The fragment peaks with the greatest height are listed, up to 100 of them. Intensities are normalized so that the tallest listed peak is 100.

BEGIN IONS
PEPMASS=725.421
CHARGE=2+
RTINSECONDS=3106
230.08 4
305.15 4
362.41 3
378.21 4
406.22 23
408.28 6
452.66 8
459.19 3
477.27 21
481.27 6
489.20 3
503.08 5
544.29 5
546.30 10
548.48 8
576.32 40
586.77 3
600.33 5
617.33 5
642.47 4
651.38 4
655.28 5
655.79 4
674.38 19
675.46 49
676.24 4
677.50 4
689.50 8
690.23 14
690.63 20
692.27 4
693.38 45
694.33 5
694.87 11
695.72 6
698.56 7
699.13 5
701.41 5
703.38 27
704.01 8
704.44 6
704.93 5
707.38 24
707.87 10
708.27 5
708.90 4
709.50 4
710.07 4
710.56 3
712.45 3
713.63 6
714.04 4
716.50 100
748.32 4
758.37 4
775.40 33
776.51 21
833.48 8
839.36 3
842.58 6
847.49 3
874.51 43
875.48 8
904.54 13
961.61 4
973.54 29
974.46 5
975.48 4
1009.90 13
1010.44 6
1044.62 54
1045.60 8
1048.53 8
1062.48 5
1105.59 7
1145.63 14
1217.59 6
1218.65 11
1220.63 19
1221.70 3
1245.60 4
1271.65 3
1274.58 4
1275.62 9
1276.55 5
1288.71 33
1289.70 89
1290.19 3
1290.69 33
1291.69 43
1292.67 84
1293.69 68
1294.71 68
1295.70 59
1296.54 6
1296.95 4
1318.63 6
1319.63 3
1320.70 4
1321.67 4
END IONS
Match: [TMTpro]-TAVVTGAGSGIGR - near certain, 99%
Modifications: a TMTpro tag on the N-terminus
Bonds covered: 12 of 12
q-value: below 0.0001
Peak identities: y5 = 489.20, y6 +G = 546.30, y7 +A = 617.33, y8 +G = 674.38, y9 +T = 775.40, y10 +V = 874.51, y11 +V = 973.54, y12 +A = 1044.62, b1 +[TMTpro]-T = 406.22, b2 +A = 477.27, b3 +V = 576.32, b4 +V = 675.46, b5 +T = 776.51, b6 +G = 833.48, b7 +A = 904.54, b8 +G = 961.61, b9 +S = 1048.53, b10 +G = 1105.59, b11 +I = 1218.65, b12 +G = 1275.62, y7-NH3 = 600.33, a1 = 378.21, prec-H2O(2+) = 716.50, y10 13C = 875.48, y11 13C = 974.46, y12 13C = 1045.60, b12 13C = 1276.55

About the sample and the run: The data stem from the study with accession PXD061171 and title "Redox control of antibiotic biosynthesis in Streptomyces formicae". This one is from Streptomyces formicae. Recorded for this sample: material: whole-cell biomass; medium: SFM agar; time: 5 days growth. The enzyme used for digestion was trypsin. Instrument: Orbitrap Eclipse; fragmentation: CID. Fragment m/z values are accurate only to about 0.5.